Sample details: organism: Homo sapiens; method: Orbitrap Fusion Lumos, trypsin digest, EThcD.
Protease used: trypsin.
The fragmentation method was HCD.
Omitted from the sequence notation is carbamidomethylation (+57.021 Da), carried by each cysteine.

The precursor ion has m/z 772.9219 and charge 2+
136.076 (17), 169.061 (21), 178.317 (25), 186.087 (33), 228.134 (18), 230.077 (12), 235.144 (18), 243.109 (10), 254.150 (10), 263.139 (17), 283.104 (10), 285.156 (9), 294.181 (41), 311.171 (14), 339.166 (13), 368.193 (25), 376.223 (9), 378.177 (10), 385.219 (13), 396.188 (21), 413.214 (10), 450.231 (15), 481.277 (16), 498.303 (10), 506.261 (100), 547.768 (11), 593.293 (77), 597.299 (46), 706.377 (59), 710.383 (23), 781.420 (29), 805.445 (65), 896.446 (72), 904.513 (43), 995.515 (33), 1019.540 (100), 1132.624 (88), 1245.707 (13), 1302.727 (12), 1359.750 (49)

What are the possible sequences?
GQGGLLDVVLSPDFK
Est. probability: 0.99
Other contenders: none close

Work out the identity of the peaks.
mz,ion
294.18,y2+
506.26,y4+
593.29,y5+
706.38,y6+
805.45,y7+
904.51,y8+
1019.54,y9+
1132.62,y10+
1245.71,y11+
1302.73,y12+
1359.75,y13+
186.09,b2+
243.11,b3+
413.21,b5+
169.06,b2-NH3+
283.10,b4-NH3+
396.19,b5-NH3+
385.22,a5+
228.13,int(GGL)
Likely interfering peptide: DNPIQHLTM[Oxidation]EQVDAIFSSTR (3+, m/z 773.38): b2+ 230.08, y4+ 450.23, y5+ 597.30, y6+ 710.38, y7+ 781.42, y8+ 896.45, y9+ 995.52